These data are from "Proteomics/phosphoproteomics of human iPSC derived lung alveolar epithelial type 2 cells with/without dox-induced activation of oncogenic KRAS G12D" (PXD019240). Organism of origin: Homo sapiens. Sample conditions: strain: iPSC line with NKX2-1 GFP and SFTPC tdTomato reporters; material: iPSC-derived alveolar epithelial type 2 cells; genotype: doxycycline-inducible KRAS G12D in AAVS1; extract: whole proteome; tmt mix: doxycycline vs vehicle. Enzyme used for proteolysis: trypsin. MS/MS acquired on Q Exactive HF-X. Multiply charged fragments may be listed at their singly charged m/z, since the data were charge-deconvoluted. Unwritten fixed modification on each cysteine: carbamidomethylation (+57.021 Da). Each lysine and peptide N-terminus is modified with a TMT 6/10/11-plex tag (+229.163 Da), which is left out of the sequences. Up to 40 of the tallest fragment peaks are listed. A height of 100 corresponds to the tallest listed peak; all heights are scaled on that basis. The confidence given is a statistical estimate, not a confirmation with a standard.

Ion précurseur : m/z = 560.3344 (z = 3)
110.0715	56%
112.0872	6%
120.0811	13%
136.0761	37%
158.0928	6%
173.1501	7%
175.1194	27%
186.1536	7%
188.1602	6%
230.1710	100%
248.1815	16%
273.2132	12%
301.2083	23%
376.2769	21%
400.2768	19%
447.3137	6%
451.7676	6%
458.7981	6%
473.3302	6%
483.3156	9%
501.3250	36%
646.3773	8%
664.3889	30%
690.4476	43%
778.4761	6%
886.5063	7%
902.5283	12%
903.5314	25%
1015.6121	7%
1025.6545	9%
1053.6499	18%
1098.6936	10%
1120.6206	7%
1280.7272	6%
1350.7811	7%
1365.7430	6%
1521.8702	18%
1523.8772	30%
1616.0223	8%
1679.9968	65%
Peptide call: AVTYIPDKTGR
How sure: firm, 99%
Other candidates: -
Mods: only the fixed ones; Formula: C70[13C]8H129N17[15N]2O21; Error: -0.3 ppm; Bond coverage: 7 of 10; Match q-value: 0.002; From protein: Filamin-B (FLNB, O75369); Location: 1577-1587; Neutral mass: 1677.981 Da; Peptide ends: one end was not made by the enzyme
Assigned peaks:
* 175.1194 = y1+
* 690.4476 = y4+
* 902.5283 = y6+
* 451.7676 = y6++
* 1015.6121 = y7+
* 301.2083 = b1+
* 400.2768 = b2+
* 501.3250 = b3+
* 664.3889 = b4+
* 158.0928 = y1-NH3+
* 483.3156 = b3-H2O+
* 646.3773 = b4-H2O+
* 273.2132 = a1+
* 473.3302 = a3+
* 112.0872 = immonium R-NH3
* 136.0761 = immonium Y
* 230.1710 = intact tag